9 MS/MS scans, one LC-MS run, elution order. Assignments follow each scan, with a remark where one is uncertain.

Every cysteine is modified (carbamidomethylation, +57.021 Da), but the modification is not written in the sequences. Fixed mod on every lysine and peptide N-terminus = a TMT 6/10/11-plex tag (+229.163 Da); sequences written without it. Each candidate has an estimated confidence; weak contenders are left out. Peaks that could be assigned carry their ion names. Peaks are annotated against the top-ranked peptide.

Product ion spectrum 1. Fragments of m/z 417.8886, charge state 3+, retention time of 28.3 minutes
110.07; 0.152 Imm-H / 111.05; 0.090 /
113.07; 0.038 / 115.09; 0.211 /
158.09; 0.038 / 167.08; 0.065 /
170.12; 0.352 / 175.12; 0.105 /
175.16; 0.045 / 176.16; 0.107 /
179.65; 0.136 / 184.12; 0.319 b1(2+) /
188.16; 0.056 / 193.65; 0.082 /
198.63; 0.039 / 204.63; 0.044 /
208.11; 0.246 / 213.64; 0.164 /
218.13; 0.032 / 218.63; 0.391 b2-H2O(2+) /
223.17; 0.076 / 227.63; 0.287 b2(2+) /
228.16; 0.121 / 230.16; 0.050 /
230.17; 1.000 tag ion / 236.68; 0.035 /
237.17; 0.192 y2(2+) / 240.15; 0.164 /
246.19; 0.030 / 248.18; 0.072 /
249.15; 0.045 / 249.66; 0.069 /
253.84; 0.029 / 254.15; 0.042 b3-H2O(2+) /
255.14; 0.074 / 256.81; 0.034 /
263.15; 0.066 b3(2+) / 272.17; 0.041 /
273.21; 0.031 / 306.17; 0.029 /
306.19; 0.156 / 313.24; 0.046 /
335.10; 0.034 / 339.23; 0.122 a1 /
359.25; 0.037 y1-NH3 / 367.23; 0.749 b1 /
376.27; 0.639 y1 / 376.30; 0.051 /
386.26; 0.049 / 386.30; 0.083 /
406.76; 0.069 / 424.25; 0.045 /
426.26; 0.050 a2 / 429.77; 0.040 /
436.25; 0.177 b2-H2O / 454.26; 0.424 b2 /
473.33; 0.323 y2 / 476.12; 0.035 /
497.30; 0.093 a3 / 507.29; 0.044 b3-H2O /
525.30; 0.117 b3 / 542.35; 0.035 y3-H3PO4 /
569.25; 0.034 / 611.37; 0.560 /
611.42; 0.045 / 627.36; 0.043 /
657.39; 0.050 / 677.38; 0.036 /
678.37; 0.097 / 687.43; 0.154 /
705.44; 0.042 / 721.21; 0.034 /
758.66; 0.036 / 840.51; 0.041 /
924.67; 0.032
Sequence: HSASS(+79.97)PK [55%]; HSAS(+79.97)SPK [40%]
Positional isomers that this scan does not fully resolve.
Neutral mass: 1250.644 Da

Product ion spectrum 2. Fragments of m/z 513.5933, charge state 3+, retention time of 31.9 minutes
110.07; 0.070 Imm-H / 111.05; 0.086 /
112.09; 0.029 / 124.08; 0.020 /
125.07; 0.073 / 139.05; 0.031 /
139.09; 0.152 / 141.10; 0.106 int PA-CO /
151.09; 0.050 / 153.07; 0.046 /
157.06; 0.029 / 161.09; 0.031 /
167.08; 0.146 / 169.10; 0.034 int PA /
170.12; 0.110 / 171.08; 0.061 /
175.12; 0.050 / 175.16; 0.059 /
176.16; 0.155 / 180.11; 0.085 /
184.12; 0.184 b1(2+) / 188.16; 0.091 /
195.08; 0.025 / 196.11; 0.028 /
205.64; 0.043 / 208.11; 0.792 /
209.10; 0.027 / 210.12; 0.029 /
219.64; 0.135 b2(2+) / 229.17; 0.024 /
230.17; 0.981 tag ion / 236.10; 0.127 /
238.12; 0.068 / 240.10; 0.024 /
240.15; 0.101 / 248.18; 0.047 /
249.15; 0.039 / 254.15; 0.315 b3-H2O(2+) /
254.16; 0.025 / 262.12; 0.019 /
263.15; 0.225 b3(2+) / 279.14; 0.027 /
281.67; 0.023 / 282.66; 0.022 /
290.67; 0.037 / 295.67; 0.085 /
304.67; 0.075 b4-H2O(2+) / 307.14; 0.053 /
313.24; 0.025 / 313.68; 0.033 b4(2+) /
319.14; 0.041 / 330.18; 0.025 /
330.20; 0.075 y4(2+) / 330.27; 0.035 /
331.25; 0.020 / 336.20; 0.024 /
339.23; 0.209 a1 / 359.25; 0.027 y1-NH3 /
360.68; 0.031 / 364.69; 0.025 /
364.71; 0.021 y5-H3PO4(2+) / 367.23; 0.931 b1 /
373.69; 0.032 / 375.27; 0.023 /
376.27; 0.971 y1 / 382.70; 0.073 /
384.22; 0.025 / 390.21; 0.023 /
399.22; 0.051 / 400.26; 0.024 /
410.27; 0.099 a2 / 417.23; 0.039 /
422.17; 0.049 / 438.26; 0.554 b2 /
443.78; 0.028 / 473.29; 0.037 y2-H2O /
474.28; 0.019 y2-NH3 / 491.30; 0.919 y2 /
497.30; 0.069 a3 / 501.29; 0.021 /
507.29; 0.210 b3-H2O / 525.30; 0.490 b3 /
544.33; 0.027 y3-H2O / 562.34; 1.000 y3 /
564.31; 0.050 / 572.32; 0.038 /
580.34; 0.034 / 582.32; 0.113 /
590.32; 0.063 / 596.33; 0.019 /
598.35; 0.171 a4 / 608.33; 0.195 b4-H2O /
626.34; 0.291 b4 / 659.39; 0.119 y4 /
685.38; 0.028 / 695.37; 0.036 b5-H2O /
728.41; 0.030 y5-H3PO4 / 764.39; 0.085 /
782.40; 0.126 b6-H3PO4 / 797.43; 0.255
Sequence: HASTSS(+79.97)PADK [85%]; HASTS(+79.97)SPADK [15%]
Positional isomers that this scan does not fully resolve.
Theoretical neutral mass: 1537.7543 Da | Precursor mass error: +2.4 ppm | Intensity explained: 67% | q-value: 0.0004 | Neutral mass: 1537.758 Da

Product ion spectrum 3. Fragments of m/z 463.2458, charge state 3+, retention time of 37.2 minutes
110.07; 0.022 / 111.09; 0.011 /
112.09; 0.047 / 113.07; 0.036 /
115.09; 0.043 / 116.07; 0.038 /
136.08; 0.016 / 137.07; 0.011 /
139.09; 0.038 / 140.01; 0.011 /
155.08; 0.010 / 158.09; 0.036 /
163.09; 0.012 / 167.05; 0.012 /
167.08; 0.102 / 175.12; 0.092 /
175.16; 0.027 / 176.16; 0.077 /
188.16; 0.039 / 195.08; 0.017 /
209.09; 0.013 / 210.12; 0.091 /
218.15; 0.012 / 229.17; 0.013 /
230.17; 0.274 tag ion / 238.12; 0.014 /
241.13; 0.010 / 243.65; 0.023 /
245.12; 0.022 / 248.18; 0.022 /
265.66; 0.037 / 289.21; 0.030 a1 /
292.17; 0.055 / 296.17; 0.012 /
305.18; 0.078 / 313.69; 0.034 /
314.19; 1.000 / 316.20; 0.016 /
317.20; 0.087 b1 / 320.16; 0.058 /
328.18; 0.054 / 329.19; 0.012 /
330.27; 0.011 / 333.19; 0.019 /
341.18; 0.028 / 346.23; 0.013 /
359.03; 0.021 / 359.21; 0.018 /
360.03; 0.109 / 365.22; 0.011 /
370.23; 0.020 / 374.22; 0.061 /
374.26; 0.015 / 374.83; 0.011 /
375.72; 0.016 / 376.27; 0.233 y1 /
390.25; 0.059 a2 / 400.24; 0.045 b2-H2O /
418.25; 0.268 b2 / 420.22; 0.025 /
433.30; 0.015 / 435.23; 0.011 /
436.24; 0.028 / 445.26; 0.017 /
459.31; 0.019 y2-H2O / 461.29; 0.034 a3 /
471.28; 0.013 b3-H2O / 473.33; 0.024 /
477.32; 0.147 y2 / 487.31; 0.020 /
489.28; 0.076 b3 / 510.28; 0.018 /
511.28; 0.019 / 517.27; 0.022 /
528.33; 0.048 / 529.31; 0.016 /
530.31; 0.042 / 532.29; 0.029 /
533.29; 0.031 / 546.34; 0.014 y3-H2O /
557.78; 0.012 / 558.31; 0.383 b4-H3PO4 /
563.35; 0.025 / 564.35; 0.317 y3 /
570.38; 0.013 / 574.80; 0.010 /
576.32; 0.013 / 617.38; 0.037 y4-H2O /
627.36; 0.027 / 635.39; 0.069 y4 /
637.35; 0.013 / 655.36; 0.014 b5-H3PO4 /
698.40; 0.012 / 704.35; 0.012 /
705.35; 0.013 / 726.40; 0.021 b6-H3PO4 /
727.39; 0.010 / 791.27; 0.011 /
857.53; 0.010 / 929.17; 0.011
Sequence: STAS(+79.97)PASTK [99%]
Theoretical neutral mass: 1386.7162 Da | Precursor mass error: -0.4 ppm | Intensity explained: 40% | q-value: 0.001 | Neutral mass: 1386.716 Da

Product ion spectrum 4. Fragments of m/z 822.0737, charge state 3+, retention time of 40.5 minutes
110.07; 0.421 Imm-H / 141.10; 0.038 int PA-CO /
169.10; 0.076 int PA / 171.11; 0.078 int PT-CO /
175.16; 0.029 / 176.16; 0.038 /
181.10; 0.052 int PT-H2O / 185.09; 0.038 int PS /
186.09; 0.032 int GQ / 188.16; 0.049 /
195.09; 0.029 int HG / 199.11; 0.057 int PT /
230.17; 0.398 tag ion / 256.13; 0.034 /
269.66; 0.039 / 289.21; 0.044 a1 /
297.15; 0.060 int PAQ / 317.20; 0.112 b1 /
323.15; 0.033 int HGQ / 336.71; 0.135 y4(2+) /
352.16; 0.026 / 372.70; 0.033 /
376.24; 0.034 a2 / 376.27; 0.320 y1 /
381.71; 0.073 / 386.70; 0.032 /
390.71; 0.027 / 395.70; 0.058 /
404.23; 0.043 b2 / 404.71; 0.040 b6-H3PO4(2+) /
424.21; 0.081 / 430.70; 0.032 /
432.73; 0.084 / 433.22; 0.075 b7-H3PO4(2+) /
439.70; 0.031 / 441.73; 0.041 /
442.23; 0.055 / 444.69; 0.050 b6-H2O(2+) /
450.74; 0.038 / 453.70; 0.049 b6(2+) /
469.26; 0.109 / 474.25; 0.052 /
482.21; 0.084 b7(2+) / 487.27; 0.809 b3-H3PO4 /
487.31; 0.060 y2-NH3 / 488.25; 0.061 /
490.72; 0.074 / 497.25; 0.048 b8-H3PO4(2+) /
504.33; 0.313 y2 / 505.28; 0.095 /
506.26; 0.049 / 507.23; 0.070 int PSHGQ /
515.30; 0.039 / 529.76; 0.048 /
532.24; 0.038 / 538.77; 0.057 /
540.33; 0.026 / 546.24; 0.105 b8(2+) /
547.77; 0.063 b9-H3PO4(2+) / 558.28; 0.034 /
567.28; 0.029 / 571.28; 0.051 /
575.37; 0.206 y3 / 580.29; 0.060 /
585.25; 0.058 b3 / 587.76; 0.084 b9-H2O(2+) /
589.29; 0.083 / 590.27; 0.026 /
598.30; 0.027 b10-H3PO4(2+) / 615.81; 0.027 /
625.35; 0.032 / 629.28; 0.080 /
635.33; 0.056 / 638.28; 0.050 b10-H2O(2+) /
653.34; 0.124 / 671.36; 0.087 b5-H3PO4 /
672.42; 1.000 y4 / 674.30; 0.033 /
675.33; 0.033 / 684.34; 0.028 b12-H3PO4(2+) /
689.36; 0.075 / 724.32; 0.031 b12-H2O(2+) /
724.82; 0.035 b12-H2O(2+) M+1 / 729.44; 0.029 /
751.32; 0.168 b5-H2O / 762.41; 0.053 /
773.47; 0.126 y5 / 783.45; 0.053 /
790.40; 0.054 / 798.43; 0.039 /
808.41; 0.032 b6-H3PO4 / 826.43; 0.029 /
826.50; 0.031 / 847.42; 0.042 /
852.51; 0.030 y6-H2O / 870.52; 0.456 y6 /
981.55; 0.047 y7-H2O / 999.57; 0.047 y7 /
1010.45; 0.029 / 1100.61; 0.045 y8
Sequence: SST(+79.97)PSHGQTTATEPTPAQK [90%]; SSTPS(+79.97)HGQTTATEPTPAQK [10%]
Positional isomers that this scan does not fully resolve.
Theoretical neutral mass: 2463.2048 Da | Precursor mass error: -2.3 ppm | Intensity explained: 71% | Neutral mass: 2463.199 Da

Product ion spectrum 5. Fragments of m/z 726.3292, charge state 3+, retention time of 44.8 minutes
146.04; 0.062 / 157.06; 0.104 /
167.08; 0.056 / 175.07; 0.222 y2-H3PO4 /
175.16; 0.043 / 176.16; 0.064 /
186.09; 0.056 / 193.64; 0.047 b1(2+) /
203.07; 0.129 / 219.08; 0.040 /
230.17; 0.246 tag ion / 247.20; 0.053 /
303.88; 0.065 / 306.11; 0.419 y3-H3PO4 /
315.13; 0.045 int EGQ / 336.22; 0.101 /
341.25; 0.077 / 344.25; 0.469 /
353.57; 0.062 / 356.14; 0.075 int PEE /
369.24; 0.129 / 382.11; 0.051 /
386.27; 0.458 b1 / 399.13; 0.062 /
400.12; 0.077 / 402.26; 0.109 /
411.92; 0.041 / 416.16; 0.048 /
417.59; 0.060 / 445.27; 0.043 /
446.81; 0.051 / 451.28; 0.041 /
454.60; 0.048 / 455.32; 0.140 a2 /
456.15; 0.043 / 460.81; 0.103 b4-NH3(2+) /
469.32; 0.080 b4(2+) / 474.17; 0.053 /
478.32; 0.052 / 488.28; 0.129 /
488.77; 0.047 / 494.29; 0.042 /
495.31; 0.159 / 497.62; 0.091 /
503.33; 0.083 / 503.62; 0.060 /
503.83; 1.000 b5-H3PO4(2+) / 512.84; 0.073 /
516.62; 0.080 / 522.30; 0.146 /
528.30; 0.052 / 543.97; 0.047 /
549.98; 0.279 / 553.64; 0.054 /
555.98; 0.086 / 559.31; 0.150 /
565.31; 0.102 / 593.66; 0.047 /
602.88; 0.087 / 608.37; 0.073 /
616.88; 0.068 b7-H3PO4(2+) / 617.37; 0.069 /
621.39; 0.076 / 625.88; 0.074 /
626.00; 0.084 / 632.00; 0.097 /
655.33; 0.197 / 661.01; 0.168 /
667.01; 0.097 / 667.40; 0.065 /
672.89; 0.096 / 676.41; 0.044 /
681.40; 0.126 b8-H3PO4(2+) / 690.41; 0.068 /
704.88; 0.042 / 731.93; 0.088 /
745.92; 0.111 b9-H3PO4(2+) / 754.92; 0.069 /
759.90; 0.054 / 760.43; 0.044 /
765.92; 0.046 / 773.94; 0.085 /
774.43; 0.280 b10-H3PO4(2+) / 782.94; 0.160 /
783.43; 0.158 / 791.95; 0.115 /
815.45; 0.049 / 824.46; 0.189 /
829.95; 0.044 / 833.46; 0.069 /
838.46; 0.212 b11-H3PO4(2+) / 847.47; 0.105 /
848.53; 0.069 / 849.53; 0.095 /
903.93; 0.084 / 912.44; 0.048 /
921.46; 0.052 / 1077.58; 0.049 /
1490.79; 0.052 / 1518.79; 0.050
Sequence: RPPKS(+79.97)PEEEGQMS(+79.97)S [85%]; RPPKS(+79.97)PEEEGQMSS(+79.97) [15%]
Positional isomers that this scan does not fully resolve.
Theoretical neutral mass: 2175.9678 Da | Precursor mass error: -1.0 ppm | Intensity explained: 34% | Neutral mass: 2175.966 Da

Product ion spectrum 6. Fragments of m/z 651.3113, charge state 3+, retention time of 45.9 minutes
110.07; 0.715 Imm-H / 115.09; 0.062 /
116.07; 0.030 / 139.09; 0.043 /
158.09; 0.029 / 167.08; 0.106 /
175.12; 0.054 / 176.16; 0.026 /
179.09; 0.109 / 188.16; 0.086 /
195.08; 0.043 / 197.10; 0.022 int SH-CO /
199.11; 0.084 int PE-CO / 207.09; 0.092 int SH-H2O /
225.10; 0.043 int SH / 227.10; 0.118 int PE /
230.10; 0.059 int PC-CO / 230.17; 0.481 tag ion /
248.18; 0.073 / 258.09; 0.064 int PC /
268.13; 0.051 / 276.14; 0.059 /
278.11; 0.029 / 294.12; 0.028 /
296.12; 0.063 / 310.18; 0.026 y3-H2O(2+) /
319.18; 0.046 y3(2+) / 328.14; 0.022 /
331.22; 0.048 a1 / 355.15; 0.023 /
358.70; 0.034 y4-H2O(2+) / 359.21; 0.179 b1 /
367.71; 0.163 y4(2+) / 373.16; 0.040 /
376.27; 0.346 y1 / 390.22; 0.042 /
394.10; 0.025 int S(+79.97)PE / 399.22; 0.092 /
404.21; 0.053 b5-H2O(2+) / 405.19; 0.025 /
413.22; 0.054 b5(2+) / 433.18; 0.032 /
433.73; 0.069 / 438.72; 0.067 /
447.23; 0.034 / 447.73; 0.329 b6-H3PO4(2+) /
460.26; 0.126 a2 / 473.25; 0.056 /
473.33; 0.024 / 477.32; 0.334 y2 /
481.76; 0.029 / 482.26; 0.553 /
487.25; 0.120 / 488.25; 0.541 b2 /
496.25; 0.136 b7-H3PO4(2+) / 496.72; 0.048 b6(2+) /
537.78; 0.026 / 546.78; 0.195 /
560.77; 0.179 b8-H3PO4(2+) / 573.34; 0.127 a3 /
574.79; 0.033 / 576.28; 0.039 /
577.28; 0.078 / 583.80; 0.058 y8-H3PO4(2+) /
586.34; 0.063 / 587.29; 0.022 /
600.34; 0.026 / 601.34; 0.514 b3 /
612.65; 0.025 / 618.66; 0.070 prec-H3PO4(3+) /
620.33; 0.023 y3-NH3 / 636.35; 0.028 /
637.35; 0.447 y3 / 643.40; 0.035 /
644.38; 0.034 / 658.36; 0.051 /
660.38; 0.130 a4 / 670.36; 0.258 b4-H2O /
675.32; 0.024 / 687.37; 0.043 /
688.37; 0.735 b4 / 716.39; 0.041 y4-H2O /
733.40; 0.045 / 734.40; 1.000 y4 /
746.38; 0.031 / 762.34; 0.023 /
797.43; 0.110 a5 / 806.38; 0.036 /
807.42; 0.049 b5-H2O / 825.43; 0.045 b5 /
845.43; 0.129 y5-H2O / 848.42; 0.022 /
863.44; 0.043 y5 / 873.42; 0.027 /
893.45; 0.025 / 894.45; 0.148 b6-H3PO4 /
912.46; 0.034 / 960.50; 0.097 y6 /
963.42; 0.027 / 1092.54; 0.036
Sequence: EELSHS(+79.97)PEPCTK [99%]
Theoretical neutral mass: 1950.9164 Da | Precursor mass error: -2.2 ppm | Intensity explained: 73% | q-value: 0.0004 | Neutral mass: 1950.912 Da

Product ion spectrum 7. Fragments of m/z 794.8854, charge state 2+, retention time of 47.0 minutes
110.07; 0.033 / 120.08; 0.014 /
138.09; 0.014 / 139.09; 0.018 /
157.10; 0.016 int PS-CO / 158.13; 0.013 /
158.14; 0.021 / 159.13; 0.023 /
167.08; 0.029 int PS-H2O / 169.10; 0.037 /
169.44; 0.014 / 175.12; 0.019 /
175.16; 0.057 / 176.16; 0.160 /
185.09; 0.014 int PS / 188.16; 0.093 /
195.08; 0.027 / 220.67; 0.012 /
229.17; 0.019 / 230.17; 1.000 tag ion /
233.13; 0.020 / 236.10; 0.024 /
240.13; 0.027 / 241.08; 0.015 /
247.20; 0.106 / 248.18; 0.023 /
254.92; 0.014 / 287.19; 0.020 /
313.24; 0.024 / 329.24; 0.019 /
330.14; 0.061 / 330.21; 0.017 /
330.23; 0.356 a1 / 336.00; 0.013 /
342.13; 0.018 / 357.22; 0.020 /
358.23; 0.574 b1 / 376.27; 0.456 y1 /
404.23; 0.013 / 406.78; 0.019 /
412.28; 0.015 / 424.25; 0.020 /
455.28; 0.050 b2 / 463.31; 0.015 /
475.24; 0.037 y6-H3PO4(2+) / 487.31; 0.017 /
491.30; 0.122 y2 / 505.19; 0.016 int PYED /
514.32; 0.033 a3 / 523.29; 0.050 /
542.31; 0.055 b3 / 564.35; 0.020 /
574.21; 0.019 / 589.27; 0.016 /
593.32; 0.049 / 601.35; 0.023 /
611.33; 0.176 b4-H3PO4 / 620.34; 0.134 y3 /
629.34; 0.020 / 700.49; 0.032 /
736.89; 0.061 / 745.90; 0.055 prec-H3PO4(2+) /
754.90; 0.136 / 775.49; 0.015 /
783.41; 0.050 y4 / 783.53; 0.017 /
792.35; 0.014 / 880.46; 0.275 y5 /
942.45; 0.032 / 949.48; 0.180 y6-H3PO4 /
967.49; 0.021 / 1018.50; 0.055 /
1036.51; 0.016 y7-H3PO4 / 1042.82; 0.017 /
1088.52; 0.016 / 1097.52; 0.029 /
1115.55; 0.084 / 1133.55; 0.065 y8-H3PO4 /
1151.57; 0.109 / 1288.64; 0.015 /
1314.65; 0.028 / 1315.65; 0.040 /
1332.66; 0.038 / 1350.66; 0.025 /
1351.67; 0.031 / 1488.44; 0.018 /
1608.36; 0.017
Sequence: QPSS(+79.97)PYEDK [99%]
Theoretical neutral mass: 1587.7587 Da | Precursor mass error: -1.6 ppm | Intensity explained: 63% | Neutral mass: 1587.756 Da

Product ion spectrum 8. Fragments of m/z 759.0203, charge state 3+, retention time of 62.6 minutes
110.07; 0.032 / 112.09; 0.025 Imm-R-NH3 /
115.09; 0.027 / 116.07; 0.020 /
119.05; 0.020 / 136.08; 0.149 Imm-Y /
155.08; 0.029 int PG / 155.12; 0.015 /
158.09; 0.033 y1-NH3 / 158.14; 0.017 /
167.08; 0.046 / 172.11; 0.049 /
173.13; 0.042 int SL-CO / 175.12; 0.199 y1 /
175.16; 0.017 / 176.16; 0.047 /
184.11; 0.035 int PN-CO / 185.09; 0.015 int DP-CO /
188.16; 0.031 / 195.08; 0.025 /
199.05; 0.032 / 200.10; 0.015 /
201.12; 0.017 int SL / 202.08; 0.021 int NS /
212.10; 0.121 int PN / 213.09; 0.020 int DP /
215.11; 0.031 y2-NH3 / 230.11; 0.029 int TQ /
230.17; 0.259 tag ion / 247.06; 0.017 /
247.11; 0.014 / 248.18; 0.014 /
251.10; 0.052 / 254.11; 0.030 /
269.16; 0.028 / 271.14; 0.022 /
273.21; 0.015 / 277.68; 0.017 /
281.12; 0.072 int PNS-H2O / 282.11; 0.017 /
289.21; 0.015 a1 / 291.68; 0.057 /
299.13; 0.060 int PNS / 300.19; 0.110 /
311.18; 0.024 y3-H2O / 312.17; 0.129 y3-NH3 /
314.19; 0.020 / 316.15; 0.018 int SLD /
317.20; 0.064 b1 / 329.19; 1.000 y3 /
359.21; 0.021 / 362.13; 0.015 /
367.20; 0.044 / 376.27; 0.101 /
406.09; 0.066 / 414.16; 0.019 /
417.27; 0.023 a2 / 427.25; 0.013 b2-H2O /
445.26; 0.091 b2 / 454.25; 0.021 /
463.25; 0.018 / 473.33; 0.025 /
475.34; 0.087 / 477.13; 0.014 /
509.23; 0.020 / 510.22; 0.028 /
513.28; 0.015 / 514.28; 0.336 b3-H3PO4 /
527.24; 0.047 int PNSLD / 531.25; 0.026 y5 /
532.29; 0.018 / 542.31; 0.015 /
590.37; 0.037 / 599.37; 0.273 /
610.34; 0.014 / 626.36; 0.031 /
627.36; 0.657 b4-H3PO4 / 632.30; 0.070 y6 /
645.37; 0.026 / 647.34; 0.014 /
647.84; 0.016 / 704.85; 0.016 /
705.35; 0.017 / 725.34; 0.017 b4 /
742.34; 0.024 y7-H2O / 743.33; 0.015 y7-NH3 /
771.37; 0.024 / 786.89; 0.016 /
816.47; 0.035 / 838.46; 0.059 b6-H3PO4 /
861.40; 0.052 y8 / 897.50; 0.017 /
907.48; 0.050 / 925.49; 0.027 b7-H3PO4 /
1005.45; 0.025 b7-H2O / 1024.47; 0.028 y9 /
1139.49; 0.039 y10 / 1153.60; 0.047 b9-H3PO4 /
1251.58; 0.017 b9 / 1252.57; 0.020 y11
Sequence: SQS(+79.97)LPNSLDYTQTSDPGR [95%]; SQSLPNS(+79.97)LDYTQTSDPGR [5%]
Positional isomers that this scan does not fully resolve.
Theoretical neutral mass: 2274.0368 Da | Precursor mass error: +1.0 ppm | Intensity explained: 68% | Neutral mass: 2274.039 Da

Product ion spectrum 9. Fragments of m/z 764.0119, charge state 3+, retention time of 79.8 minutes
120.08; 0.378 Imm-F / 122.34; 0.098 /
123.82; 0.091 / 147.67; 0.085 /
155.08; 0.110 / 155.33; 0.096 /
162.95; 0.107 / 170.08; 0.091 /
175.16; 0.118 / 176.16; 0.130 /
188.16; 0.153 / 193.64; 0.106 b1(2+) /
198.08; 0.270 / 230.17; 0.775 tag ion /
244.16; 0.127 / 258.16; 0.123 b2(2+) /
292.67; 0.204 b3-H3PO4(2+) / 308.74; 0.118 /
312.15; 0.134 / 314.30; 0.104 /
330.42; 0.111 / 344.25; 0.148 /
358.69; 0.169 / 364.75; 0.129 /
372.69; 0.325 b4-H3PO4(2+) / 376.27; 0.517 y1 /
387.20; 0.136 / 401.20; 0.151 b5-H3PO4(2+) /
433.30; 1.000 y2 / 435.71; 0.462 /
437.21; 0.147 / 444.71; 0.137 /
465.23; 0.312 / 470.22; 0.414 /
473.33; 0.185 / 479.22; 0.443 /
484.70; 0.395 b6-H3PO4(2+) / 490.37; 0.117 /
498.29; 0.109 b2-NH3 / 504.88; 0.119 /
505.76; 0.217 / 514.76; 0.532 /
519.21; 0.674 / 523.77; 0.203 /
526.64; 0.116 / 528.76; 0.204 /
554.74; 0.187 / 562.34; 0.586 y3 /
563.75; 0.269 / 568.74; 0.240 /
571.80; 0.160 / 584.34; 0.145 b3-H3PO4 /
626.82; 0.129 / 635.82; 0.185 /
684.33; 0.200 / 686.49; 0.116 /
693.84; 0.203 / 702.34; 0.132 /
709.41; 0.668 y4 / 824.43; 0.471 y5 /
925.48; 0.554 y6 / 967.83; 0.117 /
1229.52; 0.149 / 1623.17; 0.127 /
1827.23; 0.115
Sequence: RES(+79.97)CGS(+79.97)SVLTDFEGK [70%]; RES(+79.97)CGSS(+79.97)VLTDFEGK [30%]
Positional isomers that this scan does not fully resolve.
Neutral mass: 2289.014 Da

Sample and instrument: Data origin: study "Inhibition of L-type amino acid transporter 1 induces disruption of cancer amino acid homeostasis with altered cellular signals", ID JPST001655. Sample organism: Homo sapiens. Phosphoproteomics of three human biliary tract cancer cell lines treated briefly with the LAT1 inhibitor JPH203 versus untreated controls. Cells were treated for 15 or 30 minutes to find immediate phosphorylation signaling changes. Tryptic phosphopeptides enriched by Fe(III)-IMAC, TMT 10-plex labeled, mixed, high pH C18 fractionated; nano LC-MS/MS on Q Exactive, MS2-based TMT quantitation. Experimental condition: material: biliary tract cancer cells; strain: KKU-055; time: 30 min; extract: Fe(III)-IMAC phosphopeptide enrichment. Digestion: trypsin. Mass spectrometer used: Q Exactive.